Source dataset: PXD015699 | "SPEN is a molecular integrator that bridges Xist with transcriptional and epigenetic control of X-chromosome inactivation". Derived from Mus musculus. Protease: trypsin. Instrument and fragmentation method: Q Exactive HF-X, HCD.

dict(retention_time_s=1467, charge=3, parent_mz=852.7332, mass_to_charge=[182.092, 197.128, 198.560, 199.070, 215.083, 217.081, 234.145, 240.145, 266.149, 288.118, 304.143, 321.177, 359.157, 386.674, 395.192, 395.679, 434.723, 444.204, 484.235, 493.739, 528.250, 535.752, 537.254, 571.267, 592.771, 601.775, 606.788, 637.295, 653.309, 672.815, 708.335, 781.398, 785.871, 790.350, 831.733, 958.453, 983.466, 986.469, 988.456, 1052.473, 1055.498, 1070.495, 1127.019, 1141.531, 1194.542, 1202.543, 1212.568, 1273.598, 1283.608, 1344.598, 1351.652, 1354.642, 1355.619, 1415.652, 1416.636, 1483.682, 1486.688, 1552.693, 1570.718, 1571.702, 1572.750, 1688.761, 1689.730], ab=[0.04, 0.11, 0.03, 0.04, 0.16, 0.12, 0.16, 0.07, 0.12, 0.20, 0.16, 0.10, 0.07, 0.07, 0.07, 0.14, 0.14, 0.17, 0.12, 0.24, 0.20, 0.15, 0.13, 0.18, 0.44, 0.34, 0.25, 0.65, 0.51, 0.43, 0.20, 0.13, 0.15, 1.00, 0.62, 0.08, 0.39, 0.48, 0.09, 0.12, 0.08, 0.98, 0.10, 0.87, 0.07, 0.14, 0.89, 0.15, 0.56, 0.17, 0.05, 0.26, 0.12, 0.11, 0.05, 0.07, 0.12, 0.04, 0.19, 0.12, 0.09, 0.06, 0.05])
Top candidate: M(ox)RPSSNTPVSEAAAASDSKGTSSSSK
P(correct): 99%
Next best: none
Precursor error: +0.3 ppm | Explained intensity: 85% | Bonds covered: 16 of 25 | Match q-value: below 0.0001 | Neutral mass: 2555.178 Da | Order not fixed by the main ion series: M1-R2, P3-T7, G20-S23, S25-K26
Fragment ions: 197.128: internal-PV, 199.070: internal-SE-H2O, 217.081: internal-SE, 234.145: y2, 240.145: b2-CH4SO, 288.118: internal-SEA, 304.143: b2, 321.177: y3, 359.157: internal-SEAA, 386.674: b7-H2O²⁺, 395.679: b7²⁺, 434.723: y9²⁺, 444.204: b8²⁺, 493.739: b9²⁺, 528.250: b10-H2O²⁺, 535.752: y11²⁺, 537.254: b10²⁺, 571.267: y12²⁺, 592.771: b11-H2O²⁺, 601.775: b11²⁺, 606.788: y13²⁺, 637.295: b12²⁺, 653.309: y7, 672.815: b13²⁺, 708.335: b14²⁺, 781.398: y8, 785.871: y17²⁺, 790.350: b7, 983.466: y10, 986.469: b9, 1052.473: y11-H2O, 1055.498: b10-H2O, 1070.495: y11, 1127.019: y24²⁺, 1141.531: y12, 1202.543: b11, 1212.568: y13, 1283.608: y14, 1351.652: b14-CH4SO, 1354.642: y15, 1415.652: b14, 1483.682: y16, 1486.688: b15, 1552.693: y17-H2O, 1570.718: y17, 1688.761: b17